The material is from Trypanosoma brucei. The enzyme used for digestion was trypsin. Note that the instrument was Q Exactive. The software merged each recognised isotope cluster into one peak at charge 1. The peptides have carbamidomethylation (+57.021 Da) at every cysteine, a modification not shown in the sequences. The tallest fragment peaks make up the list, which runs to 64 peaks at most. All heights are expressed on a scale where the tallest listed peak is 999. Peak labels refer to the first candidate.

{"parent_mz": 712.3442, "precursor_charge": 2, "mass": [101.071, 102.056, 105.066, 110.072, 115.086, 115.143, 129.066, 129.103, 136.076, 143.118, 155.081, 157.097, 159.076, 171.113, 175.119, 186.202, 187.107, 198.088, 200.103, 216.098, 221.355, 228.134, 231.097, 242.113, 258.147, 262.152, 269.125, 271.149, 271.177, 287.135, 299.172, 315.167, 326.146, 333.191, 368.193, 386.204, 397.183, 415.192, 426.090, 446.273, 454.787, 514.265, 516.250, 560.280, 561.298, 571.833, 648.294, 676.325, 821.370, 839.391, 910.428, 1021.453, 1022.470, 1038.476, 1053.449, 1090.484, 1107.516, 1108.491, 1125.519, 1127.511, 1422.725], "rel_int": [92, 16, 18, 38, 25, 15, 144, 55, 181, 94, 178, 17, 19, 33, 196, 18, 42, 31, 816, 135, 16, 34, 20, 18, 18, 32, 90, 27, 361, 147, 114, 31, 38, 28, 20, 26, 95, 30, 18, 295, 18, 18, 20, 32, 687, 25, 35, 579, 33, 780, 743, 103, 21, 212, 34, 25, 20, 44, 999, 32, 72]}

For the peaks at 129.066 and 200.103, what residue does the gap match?
They sit 71.037 apart, and that matches alanine (A) (residue mass 71.037).

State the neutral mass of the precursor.
1422.674 Da; that is (m/z − 1.00728) times 2.

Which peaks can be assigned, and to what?
101.071  a2
129.066  b2
136.076  imm(Y)
143.118  int. AV-28
159.076  int. AS
171.113  int. AV
175.119  y1
187.107  int. VS
198.088  int. SQ-18
200.103  b3
216.098  int. SQ
228.134  int. GAV
258.147  int. AVS
262.152  y2
269.125  int. SQA-18
271.177  a4
287.135  int. SQA
299.172  b4
315.167  int. VSQ
333.191  y3
368.193  b5-18
386.204  b5
446.273  y4
514.265  b6
561.298  y5
676.325  y6
839.391  y7
910.428  y8
1021.453  y9-17
1107.516  y10-18
1108.491  y10-17
1125.519  y10

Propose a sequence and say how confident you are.
1. AGAVSQAYN[+0.9840]DLASR	99%